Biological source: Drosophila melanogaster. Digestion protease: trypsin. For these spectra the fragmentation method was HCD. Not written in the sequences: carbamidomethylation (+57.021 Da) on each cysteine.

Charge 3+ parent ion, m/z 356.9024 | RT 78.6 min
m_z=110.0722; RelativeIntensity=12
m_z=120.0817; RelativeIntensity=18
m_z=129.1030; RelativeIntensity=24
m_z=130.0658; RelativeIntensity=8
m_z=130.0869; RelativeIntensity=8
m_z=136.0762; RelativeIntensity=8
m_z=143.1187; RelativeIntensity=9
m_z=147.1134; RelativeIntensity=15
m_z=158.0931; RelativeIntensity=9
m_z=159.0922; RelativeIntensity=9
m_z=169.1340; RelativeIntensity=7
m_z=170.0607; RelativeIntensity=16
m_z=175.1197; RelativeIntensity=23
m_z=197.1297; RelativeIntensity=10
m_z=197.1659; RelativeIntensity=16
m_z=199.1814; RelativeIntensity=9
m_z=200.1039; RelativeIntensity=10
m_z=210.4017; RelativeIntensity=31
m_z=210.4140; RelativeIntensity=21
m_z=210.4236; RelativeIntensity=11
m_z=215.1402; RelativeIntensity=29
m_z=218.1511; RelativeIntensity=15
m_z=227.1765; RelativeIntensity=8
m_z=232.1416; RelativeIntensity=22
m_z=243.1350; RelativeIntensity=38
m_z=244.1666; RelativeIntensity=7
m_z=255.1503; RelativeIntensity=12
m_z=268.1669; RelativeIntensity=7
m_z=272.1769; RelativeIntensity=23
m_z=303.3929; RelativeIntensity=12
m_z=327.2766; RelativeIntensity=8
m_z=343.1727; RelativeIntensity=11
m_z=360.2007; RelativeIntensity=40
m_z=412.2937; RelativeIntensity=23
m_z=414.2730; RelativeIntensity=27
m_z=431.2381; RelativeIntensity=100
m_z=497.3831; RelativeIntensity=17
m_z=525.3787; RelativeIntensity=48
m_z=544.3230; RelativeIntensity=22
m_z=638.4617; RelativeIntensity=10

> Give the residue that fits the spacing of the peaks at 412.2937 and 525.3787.
The peaks are 113.0850 apart, matching leucine or isoleucine (L/I) with residue mass 113.0841.

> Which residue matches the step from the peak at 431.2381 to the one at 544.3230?
Difference 113.0849, in line with leucine or isoleucine (L/I) (residue mass 113.0841).

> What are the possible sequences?
KIVALLAQGR
Match confidence: confident, 99%
Also possible: none close

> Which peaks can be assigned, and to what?
y1-NH3 (158.0931); y1 (175.1197); int LL-CO (199.1814); int AQ (200.1039); int LL (227.1765); y2 (232.1416); y3-NH3 (343.1727); y3 (360.2007); b4 (412.2937); y4 (431.2381); a5 (497.3831); b5 (525.3787); y5 (544.3230); b6 (638.4617)